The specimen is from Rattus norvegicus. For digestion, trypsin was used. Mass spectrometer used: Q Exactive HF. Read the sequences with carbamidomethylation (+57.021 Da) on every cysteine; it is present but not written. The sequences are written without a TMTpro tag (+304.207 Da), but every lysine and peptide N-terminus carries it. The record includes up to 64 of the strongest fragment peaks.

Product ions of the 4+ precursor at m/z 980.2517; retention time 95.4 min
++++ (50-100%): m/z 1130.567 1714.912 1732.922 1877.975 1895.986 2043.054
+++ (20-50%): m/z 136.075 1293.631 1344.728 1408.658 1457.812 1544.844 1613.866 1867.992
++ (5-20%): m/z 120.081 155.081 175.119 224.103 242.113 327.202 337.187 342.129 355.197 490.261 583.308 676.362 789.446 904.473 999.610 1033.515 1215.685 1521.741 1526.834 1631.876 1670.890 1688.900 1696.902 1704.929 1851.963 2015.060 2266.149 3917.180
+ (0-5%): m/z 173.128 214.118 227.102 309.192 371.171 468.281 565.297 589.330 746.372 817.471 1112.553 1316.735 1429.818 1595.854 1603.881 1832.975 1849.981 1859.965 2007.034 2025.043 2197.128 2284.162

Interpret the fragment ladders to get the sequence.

With m/z 980.2517 and charge 4+, the precursor has a neutral mass of 3916.978 Da.

y series from the C-terminal end, starting value H2O + H+ (19.018):
y1 175.119: +156.101 = R
y 490.261: +315.142 = a gap (residues unknown)
y 589.330: +99.069 = V
y 676.362: +87.032 = S
y 789.446: +113.084 = L/I
y 904.473: +115.027 = D
y 1033.515: +129.042 = E
y 1130.567: +97.052 = P
y 1293.631: +163.064 = Y
y 1408.658: +115.027 = D
y 1521.741: +113.083 = L/I
Delta (MH+ - last y): 2396.24 = a gap (residues unknown)

b series, reading in from the N-terminus, initial value a proton (1.007):
b 999.610: +998.603 = a gap (residues unknown)
b 1215.685: +216.075 = possibly D + T, or E + S
b 1344.728: +129.043 = E
b 1457.812: +113.084 = L/I
b 1544.844: +87.032 = S
b 1631.876: +87.032 = S
b 1732.922: +101.046 = T
b 1895.986: +163.064 = Y
b 2043.054: +147.068 = F
b 2197.128: +154.074 = possibly G + P
b 2284.162: +87.034 = S

Between the cleavages of b 2284.162 and y 1521.741, by the precursor mass: 113.09 = L/I

What the steps support is <998.603><216.075>ELSSTYF<154.074>SLLDYPEDLSV<315.142>R; they leave the rest open. I and L are not distinguished.

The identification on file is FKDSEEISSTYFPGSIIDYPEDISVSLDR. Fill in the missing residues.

998.603: [TMTpro]-FK[TMTpro]D, 998.605 by calculation
216.075: SE, 216.075 by calculation
154.074: PG, 154.074 by calculation
315.142: SLD, 315.143 by calculation
Calculated mass 3916.976 Da; observed 3916.978 Da.

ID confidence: confident
Explained peaks: {"b(10)-H2O": 1714.912, "y(10)": 1130.567, "b(12)": 2043.054, "b(11)": 1895.986, "b(11)-H2O": 1877.975, "b(10)": 1732.922, "b(6)": 1344.728, "b(7)": 1457.812, "b(8)": 1544.844, "imm Y": 136.075, "y(11)": 1293.631, "a(11)": 1867.992, "y(12)": 1408.658, "b(9)-H2O": 1613.866, "imm F": 120.081, "y(7)": 789.446, "internal-PGSIID": 583.308, "b(9)": 1631.876, "a(12)": 2015.060, "internal-PGS-H2O": 224.103, "y(6)": 676.362, "b(3)": 999.610, "y(13)": 1521.741, "y(8)": 904.473, "internal-PGS": 242.113, "y(1)": 175.119, "b(5)": 1215.685, "y(4)": 490.261, "a(10)": 1704.929, "internal-PED": 342.129, "y(9)": 1033.515, "b(15)-H2O": 2266.149, "b(8)-H2O": 1526.834, "internal-PG": 155.081, "internal-PGSI": 355.197, "b(12)-H2O": 2025.043, "a(7)": 1429.818, "y(10)-H2O": 1112.553, "y(5)": 589.330, "b(15)": 2284.162, "b(14)": 2197.128, "internal-PGSII": 468.281, "a(9)": 1603.881, "internal-PE": 227.102, "a(6)": 1316.735}